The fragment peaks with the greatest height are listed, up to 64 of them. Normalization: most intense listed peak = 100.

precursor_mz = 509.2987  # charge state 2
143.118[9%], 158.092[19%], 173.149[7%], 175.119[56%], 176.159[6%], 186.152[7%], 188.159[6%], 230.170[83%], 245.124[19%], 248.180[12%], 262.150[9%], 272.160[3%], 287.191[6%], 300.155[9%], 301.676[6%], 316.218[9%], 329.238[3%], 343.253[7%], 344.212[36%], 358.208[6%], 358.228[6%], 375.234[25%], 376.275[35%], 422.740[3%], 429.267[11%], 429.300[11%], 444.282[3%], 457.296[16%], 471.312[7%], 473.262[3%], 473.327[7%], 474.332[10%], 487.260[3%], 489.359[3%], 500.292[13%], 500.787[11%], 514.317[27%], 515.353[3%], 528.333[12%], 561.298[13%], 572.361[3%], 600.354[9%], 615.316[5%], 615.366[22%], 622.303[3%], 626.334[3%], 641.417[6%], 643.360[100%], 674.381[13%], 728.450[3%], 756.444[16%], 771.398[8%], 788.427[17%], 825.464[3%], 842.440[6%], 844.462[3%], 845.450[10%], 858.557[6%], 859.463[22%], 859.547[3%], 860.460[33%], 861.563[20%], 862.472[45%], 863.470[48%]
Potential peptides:
1. (tmt)-NLGELSR (prob. 99%)
Modified residues: a TMT 6/10/11-plex tag on the N-terminus
Precursor mass error: +1.1 ppm
Share of listed intensity explained: 55%
Backbone bonds with an ion: 6 of 6
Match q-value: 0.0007
Species: Homo sapiens
Peaks accounted for:
mz,ion
643.360,b4
230.170,tag ion
175.119,y1
344.212,b1
514.317,b3
375.234,y3
615.366,a4
158.092,y1-NH3
245.124,y2-NH3
756.444,b5
457.296,b2
500.292,p-H2O++
561.298,y5
674.381,y6
500.787,p-NH3++
429.300,a2
316.218,a1
300.155,internal-LGE
262.150,y2
358.208,y3-NH3
825.464,b6-H2O
626.334,b4-NH3
728.450,a5

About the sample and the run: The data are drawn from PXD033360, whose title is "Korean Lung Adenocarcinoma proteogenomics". The sample was obtained from Homo sapiens. Sample conditions: material: lung tissue; clinical group: never-smoker lung adenocarcinoma without EGFR or ALK alteration; extract: tryptic peptides, high-pH reversed-phase fraction, global proteome; fraction: 12. Peptides were produced with trypsin as the protease. The mass spectrometer used was Q Exactive, with HCD as the fragmentation method.